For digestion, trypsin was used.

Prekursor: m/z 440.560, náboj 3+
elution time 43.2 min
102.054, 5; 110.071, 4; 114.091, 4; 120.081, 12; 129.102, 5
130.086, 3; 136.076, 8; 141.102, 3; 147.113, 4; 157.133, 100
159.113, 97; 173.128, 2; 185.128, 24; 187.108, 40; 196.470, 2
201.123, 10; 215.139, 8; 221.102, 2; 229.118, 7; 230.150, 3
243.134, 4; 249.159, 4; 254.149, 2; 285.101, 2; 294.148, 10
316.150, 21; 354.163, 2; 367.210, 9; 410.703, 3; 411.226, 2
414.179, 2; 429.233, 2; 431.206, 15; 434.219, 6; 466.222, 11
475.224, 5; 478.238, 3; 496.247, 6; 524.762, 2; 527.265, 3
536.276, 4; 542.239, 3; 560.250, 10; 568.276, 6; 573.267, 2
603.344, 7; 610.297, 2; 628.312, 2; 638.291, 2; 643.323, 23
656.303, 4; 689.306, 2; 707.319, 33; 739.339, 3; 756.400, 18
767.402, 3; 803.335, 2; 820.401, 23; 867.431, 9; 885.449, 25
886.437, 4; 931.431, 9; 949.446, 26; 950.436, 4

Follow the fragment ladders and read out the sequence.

The precursor at m/z 440.560, charge 3+, has a neutral mass of 1318.658 Da.

y series, C-terminal end first, starting from the mass of water plus a proton (19.018):
y1 147.113: +128.095 = K
y2 294.148: +147.035 = M(+15.99)
y3 431.206: +137.058 = H
y4 560.250: +129.044 = E
y5 707.319: +147.069 = F
y6 820.401: +113.082 = L/I
y7 949.446: +129.045 = E
Mass difference, last y ion to MH+: 370.22 = an unread stretch

Together the steps give <gap 370.22>ELFEHM(ox)K, with each open stretch written as its mass. L = Leu or Ile.

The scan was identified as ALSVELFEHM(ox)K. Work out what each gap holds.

ALSV weighs 370.222, for the gap of 370.22.
Peptide mass: 1318.659 Da (calculated).

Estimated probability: 99%
Fragment assignments: 102.05 imm(E) | 110.07 imm(H) | 120.08 imm(F) | 129.10 y1-H2O+ | 130.09 y1-NH3+ | 147.11 y1+ | 157.13 a2+ | 159.11 internal-SV-CO | 173.13 internal-LS-CO | 185.13 b2+ | 187.11 internal-SV | 201.12 internal-LS | 215.14 internal-EL-CO | 229.12 internal-VE | 230.15 y2-CH4SO+ | 243.13 internal-EL | 254.15 b3-H2O+ | 285.10 internal-HM(ox) | 294.15 y2+ | 316.15 internal-SVE | 354.16 y5++ | 367.21 y3-CH4SO+ | 410.70 y6++ | 414.18 y3-NH3+ | 429.23 internal-LSVE | 431.21 y3+ | 466.22 y7-H2O++ | 475.22 y7++ | 496.25 y4-CH4SO+ | 524.76 y8++ | 527.27 internal-LFEH | 536.28 y9-CH4SO++ | 542.24 y4-H2O+ | 560.25 y4+ | 568.28 y9++ | 643.32 y5-CH4SO+ | 689.31 y5-H2O+ | 707.32 y5+ | 756.40 y6-CH4SO+ | 820.40 y6+ | 885.45 y7-CH4SO+ | 931.43 y7-H2O+ | 949.45 y7+